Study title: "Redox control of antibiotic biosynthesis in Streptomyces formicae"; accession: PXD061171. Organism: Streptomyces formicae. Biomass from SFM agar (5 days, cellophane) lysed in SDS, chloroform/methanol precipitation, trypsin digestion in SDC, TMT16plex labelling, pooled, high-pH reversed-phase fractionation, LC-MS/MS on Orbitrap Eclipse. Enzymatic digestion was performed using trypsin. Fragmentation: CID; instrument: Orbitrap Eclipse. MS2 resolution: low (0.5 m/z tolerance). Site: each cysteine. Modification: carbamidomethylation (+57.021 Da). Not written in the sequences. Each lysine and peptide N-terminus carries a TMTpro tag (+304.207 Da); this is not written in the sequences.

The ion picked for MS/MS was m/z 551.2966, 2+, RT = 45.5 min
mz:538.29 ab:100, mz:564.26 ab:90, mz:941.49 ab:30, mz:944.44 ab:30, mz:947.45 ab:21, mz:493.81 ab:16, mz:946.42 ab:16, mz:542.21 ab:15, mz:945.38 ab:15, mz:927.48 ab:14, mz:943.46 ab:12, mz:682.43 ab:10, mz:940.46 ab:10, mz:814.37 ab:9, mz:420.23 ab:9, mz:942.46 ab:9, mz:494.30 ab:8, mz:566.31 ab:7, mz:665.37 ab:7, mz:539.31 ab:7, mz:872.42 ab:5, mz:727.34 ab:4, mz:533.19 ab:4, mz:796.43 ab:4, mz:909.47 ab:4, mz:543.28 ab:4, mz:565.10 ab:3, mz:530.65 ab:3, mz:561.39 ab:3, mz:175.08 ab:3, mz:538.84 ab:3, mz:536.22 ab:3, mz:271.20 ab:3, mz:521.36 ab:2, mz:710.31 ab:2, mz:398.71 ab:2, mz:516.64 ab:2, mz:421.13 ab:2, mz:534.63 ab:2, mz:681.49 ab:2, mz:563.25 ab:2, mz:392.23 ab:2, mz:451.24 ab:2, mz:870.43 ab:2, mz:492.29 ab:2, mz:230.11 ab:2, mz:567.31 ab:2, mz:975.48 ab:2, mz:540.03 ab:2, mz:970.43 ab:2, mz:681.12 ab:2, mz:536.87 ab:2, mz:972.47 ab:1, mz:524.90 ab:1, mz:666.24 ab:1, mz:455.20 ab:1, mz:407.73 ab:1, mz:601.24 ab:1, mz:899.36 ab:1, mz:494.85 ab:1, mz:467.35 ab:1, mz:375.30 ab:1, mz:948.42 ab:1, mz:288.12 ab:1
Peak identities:
y1	175.08
y2-NH3	271.20
b1	392.23
a3	536.22
y4	538.29
parent-H2O++	542.21
b3	564.26
b3 isotope	565.10
y6	710.31
b4	727.34
b5-H2O	796.43
b5	814.37
b6-H2O	909.47
b6	927.48
Putative peptide: SGDYSLR
Estimated confidence: very strong
Molecular formula: C41[13C]7H77N11[15N]2O16
Theoretical neutral mass: 1100.5787 Da
Precursor error: -0.0 ppm
Matched intensity: 48%
Bond coverage: 5 of 6
Protein's organism: Streptomyces formicae
Order not fixed by the main ion series: G2-D3